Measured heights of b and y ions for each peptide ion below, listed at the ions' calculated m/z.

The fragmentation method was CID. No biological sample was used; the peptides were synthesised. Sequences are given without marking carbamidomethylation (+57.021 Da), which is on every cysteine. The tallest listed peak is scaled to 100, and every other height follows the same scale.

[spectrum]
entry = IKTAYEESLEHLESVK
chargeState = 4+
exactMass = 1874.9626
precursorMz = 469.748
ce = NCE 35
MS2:
147.113 [3] [y1]
167.110 [1] [y3(2+)]
172.121 [1] [b3(2+)]
238.138 [1] [y6(3+)]
242.186 [8] [b2]
246.181 [2] [y2]
281.152 [2] [y7(3+)]
288.174 [3] [y5(2+)]
289.171 [9] [b5(2+)]
318.847 [2] [y8(3+)]
333.213 [7] [y3]
343.234 [3] [b3]
347.857 [5] [y9(3+)]
353.692 [31] [b6(2+)]
390.872 [11] [y10(3+)]
414.271 [10] [b4]
418.213 [23] [b7(2+)]
421.224 [22] [y7(2+)]
433.886 [19] [y11(3+)]
462.256 [9] [y4]
477.766 [15] [y8(2+)]
488.240 [11] [y12(3+)]
515.259 [2] [b13(3+)]
518.271 [2] [b9(2+)]
521.282 [63] [y9(2+)]
544.270 [4] [b14(3+)]
545.602 [18] [y14(3+)]
575.340 [9] [y5]
577.293 [37] [b15(3+)]
577.334 [37] [b5]
582.793 [56] [b10(2+)]
585.804 [100] [y10(2+)]
588.300 [63] [y15(3+)]
650.325 [38] [y11(2+)]
651.322 [11] [b11(2+)]
706.377 [10] [b6]
712.399 [3] [y6]
731.857 [14] [y12(2+)]
767.375 [2] [y13(2+)]
772.386 [2] [b13(2+)]
815.902 [2] [b14(2+)]
835.420 [1] [b7]
841.441 [3] [y7]
922.452 [1] [b8]
954.525 [1] [y8]
1041.557 [1] [y9]

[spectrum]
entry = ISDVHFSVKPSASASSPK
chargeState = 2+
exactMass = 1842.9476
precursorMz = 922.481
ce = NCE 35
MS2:
316.150 [3] [b3]
331.198 [4] [y3]
415.219 [1] [b4]
416.214 [2] [y9(2+)]
418.230 [4] [y4]
489.267 [3] [y5]
507.274 [3] [b9(2+)]
552.278 [24] [b5]
555.801 [1] [b10(2+)]
573.312 [1] [y12(2+)]
576.299 [13] [y6]
599.317 [5] [b11(2+)]
646.846 [8] [y13(2+)]
647.336 [13] [y7]
678.351 [1] [b13(2+)]
699.346 [42] [b6]
713.870 [2] [b14(2+)]
715.375 [47] [y14(2+)]
734.368 [4] [y8]
757.386 [4] [b15(2+)]
764.910 [83] [y15(2+)]
786.378 [18] [b7]
800.902 [10] [b16(2+)]
822.423 [20] [y16(2+)]
831.421 [100] [y9]
849.428 [7] [b17(2+)]
885.446 [43] [b8]
959.516 [54] [y10]
1013.541 [26] [b9]
1058.584 [25] [y11]
1110.594 [8] [b10]
1145.616 [75] [y12]
1197.626 [1] [b11]
1268.663 [5] [b12]
1292.684 [53] [y13]
1355.695 [6] [b13]
1426.733 [2] [b14]
1429.743 [12] [y14]
1513.765 [2] [b15]
1528.812 [1] [y15]
1600.797 [10] [b16]
1697.849 [1] [b17]

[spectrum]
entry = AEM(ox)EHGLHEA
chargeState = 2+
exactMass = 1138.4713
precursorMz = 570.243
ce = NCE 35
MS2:
201.087 [12] [b2]
219.098 [2] [y2]
263.635 [1] [y5(2+)]
336.126 [1] [b6(2+)]
348.122 [2] [b3]
356.156 [9] [y3]
461.198 [44] [b8(2+)]
469.241 [5] [y4]
470.203 [32] [y8(2+)]
477.165 [5] [b4]
525.719 [100] [b9(2+)]
526.262 [100] [y5]
614.224 [11] [b5]
663.321 [11] [y6]
671.245 [1] [b6]
784.329 [12] [b7]
792.363 [6] [y7]
921.388 [19] [b8]
939.399 [4] [y8]

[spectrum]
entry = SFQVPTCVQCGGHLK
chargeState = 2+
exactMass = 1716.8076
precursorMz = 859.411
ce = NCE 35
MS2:
260.197 [1] [y2]
363.166 [12] [b3]
397.256 [1] [y3]
400.198 [1] [y7(2+)]
449.732 [1] [y8(2+)]
454.277 [1] [y4]
462.235 [11] [b4]
511.299 [2] [y5]
559.287 [1] [b5]
580.271 [1] [y10(2+)]
628.797 [24] [y11(2+)]
660.335 [1] [b6]
671.329 [4] [y6]
678.332 [12] [y12(2+)]
742.361 [6] [y13(2+)]
786.358 [2] [b14(2+)]
799.388 [4] [y7]
820.366 [1] [b7]
898.456 [3] [y8]
919.434 [3] [b8]
1047.493 [2] [b9]
1058.487 [3] [y9]
1159.535 [2] [y10]
1207.523 [1] [b10]
1256.587 [100] [y11]
1264.545 [1] [b11]
1321.566 [1] [b12]
1355.656 [7] [y12]
1458.625 [1] [b13]
1483.714 [1] [y13]
1571.709 [1] [b14]

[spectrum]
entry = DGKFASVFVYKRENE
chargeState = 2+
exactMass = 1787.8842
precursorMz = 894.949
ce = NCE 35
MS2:
262.103 [1] [y2]
301.151 [1] [b3]
353.182 [1] [b7(2+)]
391.146 [1] [y3]
448.219 [7] [b4]
469.241 [1] [y7(2+)]
476.250 [1] [b9(2+)]
519.256 [9] [b5]
542.775 [1] [y8(2+)]
547.247 [17] [y4]
592.309 [1] [y9(2+)]
606.288 [4] [b6]
671.344 [4] [y11(2+)]
675.342 [14] [y5]
699.880 [3] [b12(2+)]
705.357 [10] [b7]
744.878 [17] [y12(2+)]
764.401 [15] [b13(2+)]
808.925 [10] [y13(2+)]
821.423 [27] [b14(2+)]
837.436 [100] [y14(2+)]
838.405 [55] [y6]
852.425 [6] [b8]
937.474 [19] [y7]
951.493 [8] [b9]
1084.542 [45] [y8]
1114.557 [5] [b10]
1183.611 [14] [y9]
1242.652 [5] [b11]
1270.643 [24] [y10]
1341.680 [16] [y11]
1398.753 [1] [b12]
1488.748 [7] [y12]
1527.795 [1] [b13]
1616.843 [1] [y13]

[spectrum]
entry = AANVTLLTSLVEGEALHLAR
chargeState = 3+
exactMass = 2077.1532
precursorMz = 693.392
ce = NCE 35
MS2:
246.156 [1] [y2]
257.124 [3] [b3]
305.195 [1] [y5(2+)]
356.193 [5] [b4]
359.240 [1] [y3]
405.235 [1] [y7(2+)]
433.746 [1] [y8(2+)]
457.241 [3] [b5]
496.299 [2] [y4]
498.267 [2] [y9(2+)]
547.801 [2] [y10(2+)]
570.325 [4] [b6]
604.343 [4] [y11(2+)]
609.383 [1] [y5]
647.859 [15] [y12(2+)]
680.420 [1] [y6]
683.409 [3] [b7]
698.383 [1] [y13(2+)]
754.925 [40] [y14(2+)]
784.456 [2] [b8]
809.463 [1] [y7]
811.467 [33] [y15(2+)]
860.467 [1] [b17(2+)]
861.991 [100] [y16(2+)]
866.484 [2] [y8]
871.488 [1] [b9]
911.525 [15] [y17(2+)]
917.009 [1] [b18(2+)]
952.528 [1] [b19(2+)]
968.547 [21] [y18(2+)]
984.572 [1] [b10]
995.527 [2] [y9]
1004.065 [1] [y19(2+)]
1083.641 [1] [b11]
1094.595 [1] [y10]
1207.679 [1] [y11]
1212.683 [1] [b12]
1269.705 [1] [b13]
1294.711 [1] [y12]
1398.747 [1] [b14]
1582.869 [1] [b16]

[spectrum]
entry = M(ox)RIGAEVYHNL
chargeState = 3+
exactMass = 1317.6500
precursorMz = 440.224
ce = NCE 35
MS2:
132.102 [4] [y1]
209.118 [1] [b3(2+)]
237.628 [2] [b4(2+)]
246.145 [1] [y2]
273.147 [9] [b5(2+)]
304.144 [1] [b2]
323.171 [39] [y5(2+)]
337.668 [56] [b6(2+)]
383.204 [23] [y3]
387.202 [100] [b7(2+)]
417.228 [11] [b3]
423.211 [28] [y7(2+)]
451.722 [1] [y8(2+)]
468.734 [12] [b8(2+)]
474.249 [6] [b4]
508.264 [1] [y9(2+)]
537.263 [8] [b9(2+)]
545.286 [24] [b5]
546.267 [89] [y4]
586.315 [1] [y10(2+)]
594.285 [34] [b10(2+)]
645.336 [39] [y5]
674.329 [40] [b6]
773.397 [4] [b7]
774.378 [6] [y6]
845.415 [1] [y7]
902.437 [1] [y8]

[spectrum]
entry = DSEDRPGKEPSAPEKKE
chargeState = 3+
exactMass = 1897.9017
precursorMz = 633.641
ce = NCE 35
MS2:
202.629 [1] [y3(2+)]
203.066 [2] [b2]
267.150 [1] [y4(2+)]
276.155 [17] [y2]
302.122 [1] [b5(2+)]
315.676 [3] [y5(2+)]
332.109 [1] [b3]
351.195 [1] [y6(2+)]
379.159 [2] [b7(2+)]
394.711 [3] [y7(2+)]
404.250 [28] [y3]
443.207 [87] [b8(2+)]
443.237 [87] [y8(2+)]
447.136 [6] [b4]
507.728 [72] [b9(2+)]
507.759 [72] [y9(2+)]
533.293 [2] [y4]
556.254 [10] [b10(2+)]
571.806 [1] [y10(2+)]
599.770 [3] [b11(2+)]
600.317 [3] [y11(2+)]
603.237 [21] [b5]
630.346 [1] [y5]
635.289 [1] [b12(2+)]
648.843 [5] [y12(2+)]
700.290 [1] [b6]
701.383 [15] [y6]
726.894 [34] [y13(2+)]
748.337 [32] [b14(2+)]
757.311 [5] [b7]
784.407 [18] [y14(2+)]
788.415 [14] [y7]
812.384 [100] [b15(2+)]
848.929 [20] [y15(2+)]
876.432 [20] [b16(2+)]
885.406 [89] [b8]
885.468 [89] [y8]
892.445 [2] [y16(2+)]
1014.449 [56] [b9]
1014.510 [56] [y9]
1111.501 [1] [b10]
1142.605 [1] [y10]
1198.533 [1] [b11]
1199.627 [1] [y11]
1269.571 [7] [b12]
1296.679 [1] [y12]
1495.666 [1] [b14]